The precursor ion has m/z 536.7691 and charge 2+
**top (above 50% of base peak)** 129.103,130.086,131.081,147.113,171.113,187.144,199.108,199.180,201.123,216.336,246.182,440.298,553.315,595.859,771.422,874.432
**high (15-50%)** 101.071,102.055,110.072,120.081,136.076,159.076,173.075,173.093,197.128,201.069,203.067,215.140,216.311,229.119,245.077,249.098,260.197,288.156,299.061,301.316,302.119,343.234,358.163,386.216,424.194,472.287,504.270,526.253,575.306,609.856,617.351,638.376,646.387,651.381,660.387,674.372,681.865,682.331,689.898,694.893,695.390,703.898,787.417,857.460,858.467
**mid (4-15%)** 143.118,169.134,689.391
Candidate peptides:
  TPCPVVDDVK 0.99
Chemical formula: C46H77N11O16S; Neutral mass: 1071.524 Da; Residues the ladder does not order: T1-P2, V6-D8
Fragment annotation: {"129.103": "y1-H2O", "130.086": "y1-NH3", "147.113": "y1", "171.113": "a2", "199.108": "b2", "246.182": "y2", "288.156": "y5(2+)", "302.119": "b3", "386.216": "y7(2+)", "526.253": "int(PVVDD)", "575.306": "y5", "674.372": "y6", "771.422": "y7", "874.432": "y8"}

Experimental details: Sample organism: Mus musculus. The sample: strain: C57BL/10J; extract: SDS lysate, MED FASP LysC and trypsin digest. Protease: trypsin. Acquisition: HCD on Q Exactive HF.